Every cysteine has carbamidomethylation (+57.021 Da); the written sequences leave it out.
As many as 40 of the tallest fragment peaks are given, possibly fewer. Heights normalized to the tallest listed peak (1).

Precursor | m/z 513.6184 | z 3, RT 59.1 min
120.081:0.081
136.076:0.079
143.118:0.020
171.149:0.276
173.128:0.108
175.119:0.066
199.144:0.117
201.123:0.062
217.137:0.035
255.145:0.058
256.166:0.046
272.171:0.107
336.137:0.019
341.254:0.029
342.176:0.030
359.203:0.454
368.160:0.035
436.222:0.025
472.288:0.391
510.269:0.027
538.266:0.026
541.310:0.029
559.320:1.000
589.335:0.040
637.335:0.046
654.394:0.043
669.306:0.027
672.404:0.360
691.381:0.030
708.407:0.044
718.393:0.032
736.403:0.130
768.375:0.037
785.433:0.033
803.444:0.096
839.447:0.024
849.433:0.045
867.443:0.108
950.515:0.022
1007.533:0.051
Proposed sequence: VVGLYGFMLSISPR (0.99)
Modified residues: none
Molecular formula: C72H115N17O18S
Calculated mass: 1537.8327 Da
Precursor error: +0.5 ppm
Matched intensity: 93%
Bonds covered: 11 of 13
Source protein: Antigen peptide transporter 2 (TAP2, Q03519)
Protein positions: 278-291
Stretches of unproven order: L4-Y5
Peak labels:
120.081:0.081 "Imm-F"
136.076:0.079 "Imm-Y"
143.118:0.020 "?"
171.149:0.276 "a(2)"
173.128:0.108 "internal-LS-CO"
175.119:0.066 "y(1)"
199.144:0.117 "b(2)"
201.123:0.062 "internal-LS"
217.137:0.035 "?"
255.145:0.058 "y(2)-NH3"
256.166:0.046 "b(3)"
272.171:0.107 "y(2)"
336.137:0.019 "internal-GFM"
341.254:0.029 "?"
342.176:0.030 "y(3)-NH3"
359.203:0.454 "y(3)"
368.160:0.035 "internal-YGF"
436.222:0.025 "?"
472.288:0.391 "y(4)"
510.269:0.027 "?"
538.266:0.026 "?"
541.310:0.029 "y(5)-H2O"
559.320:1.000 "y(5)"
589.335:0.040 "b(6)"
637.335:0.046 "?"
654.394:0.043 "y(6)-H2O"
669.306:0.027 "?"
672.404:0.360 "y(6)"
691.381:0.030 "?"
708.407:0.044 "a(7)"
718.393:0.032 "b(7)-H2O"
736.403:0.130 "b(7)"
768.375:0.037 "?"
785.433:0.033 "y(7)-H2O"
803.444:0.096 "y(7)"
839.447:0.024 "a(8)"
849.433:0.045 "b(8)-H2O"
867.443:0.108 "b(8)"
950.515:0.022 "y(8)"
1007.533:0.051 "y(9)"

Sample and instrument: organism=Homo sapiens. Digest: trypsin. Dissociation method: HCD.